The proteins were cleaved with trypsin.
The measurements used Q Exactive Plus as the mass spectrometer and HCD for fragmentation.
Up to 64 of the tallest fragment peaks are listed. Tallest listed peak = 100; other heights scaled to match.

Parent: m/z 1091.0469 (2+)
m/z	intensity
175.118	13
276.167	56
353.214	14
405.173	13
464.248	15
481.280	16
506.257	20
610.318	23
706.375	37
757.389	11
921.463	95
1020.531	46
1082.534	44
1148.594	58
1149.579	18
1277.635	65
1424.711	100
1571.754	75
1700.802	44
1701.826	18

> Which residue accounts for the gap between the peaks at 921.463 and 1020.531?
Gap of 99.068 observed, consistent with residue mass 99.068 for valine (V).

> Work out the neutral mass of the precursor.
In daltons, 2180.079, from (m/z − 1.00728) × 2.

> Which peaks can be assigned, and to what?
175.118 -> y1 | 276.167 -> y2 | 506.257 -> y4 | 706.375 -> y6 | 921.463 -> y8 | 1020.531 -> y9 | 1148.594 -> y10 | 1277.635 -> y11 | 1424.711 -> y12 | 1571.754 -> y13 | 1700.802 -> y14 | 353.214 -> b3 | 481.280 -> b4 | 610.318 -> b5 | 757.389 -> b6 | 464.248 -> b4-NH3 | 1082.534 -> parent-NH3 2+ | 405.173 -> int QEF

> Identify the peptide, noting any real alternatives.
[Gln->pyro-Glu]-QIKQEFFEQVSQSITETR (very strong)

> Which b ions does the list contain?
b3, b4, b5 and b6.

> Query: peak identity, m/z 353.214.
Ion b3 is the peak at m/z 353.214: the first 3 residues (QIK), charge 1+.

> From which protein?
Membrane fusion protein (MFP) family protein (rsaE, A0A0H3C6E1), residues 249 to 266.

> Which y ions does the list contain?
y1, y2, y4, y6, y8, y9, y10, y11, y12, y13 and y14.